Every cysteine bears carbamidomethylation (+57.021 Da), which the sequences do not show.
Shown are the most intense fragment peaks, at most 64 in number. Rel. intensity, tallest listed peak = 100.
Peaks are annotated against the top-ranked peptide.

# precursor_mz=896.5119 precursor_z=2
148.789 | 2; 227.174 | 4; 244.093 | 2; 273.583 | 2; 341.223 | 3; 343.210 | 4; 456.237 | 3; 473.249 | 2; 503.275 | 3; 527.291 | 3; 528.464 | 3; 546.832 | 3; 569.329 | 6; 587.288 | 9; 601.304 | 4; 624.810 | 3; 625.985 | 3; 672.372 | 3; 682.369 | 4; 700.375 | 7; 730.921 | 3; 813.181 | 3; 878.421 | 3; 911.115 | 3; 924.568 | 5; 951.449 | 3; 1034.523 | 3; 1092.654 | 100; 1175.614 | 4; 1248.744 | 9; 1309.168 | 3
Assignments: {"y3": 343.21, "y9": 924.57, "y11": 1092.65, "y11^2+": 546.83, "y13": 1248.74, "b2": 227.17, "b4": 473.25, "b6": 601.30, "b7": 700.38, "b7-H2O": 682.37, "int. DAG": 244.09}
Proposed sequence: ILMDAGVPAGVVNVLPAR, 90%
PTMs: none
Formula: C80H138N22O22S
Precursor mass error: +0.9 ppm
Share of listed intensity explained: 69%
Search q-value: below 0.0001
From protein: Succinate-semialdehyde dehydrogenase [NADP(+)] GabD (gabD1, A0A0D8FW00)
Organism: Ferrimicrobium acidiphilum

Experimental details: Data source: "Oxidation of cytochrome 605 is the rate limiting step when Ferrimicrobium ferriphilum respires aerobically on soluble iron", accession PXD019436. Organism of origin: Ferrimicrobium acidiphilum DSM 19497. Conditions of this sample: strain: DSM 19497; material: cells. The protease here was trypsin. Instrument: Orbitrap Fusion; fragmentation: HCD.